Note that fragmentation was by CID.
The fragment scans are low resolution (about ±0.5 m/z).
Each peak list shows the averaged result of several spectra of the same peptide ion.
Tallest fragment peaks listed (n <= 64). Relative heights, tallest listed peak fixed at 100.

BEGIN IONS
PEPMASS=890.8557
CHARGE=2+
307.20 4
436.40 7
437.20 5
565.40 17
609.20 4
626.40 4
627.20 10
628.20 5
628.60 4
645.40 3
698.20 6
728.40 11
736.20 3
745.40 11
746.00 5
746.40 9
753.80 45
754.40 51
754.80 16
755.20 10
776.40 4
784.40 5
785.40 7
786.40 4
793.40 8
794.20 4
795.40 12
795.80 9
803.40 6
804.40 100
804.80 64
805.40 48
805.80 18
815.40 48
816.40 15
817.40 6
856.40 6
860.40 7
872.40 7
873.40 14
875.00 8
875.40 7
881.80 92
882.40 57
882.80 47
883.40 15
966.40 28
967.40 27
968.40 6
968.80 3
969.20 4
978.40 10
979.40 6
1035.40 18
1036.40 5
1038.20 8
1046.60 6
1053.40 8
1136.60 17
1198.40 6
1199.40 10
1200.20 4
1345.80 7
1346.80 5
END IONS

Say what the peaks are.
307.20 y2+
436.40 y3+
565.40 y4+
627.20 b6-H2O+
628.20 b6-H2O+ isotope
645.40 b6+
728.40 y5+
753.80 y13++
785.40 b8-H2O+
786.40 b8-H2O+ isotope
795.40 y14-H2O++
803.40 b8+
804.40 y14++
815.40 y6+
816.40 y6+ isotope
881.80 prec-H2O++
966.40 b9+
978.40 y7+
979.40 y7+ isotope
1035.40 y8+
1036.40 y8+ isotope
1053.40 b10+
1136.60 y9+
1345.80 b12+
1346.80 b12+ isotope

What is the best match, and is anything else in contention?
(ac)-MTPDSATGYSYEEC(cam)K
Chance of being right: 99%

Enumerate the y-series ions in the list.
y2, y3, y4, y5, y6, y7, y8, y9, y13 and y14.

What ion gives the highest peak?
For m/z 804.40, the assignment is y14++: the last 14 residues (TPDSATGYSYEECK), charge 2+.

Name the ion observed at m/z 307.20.
At m/z 307.20 the ion is y2+, which denotes the last 2 residues (CK), charge 1+.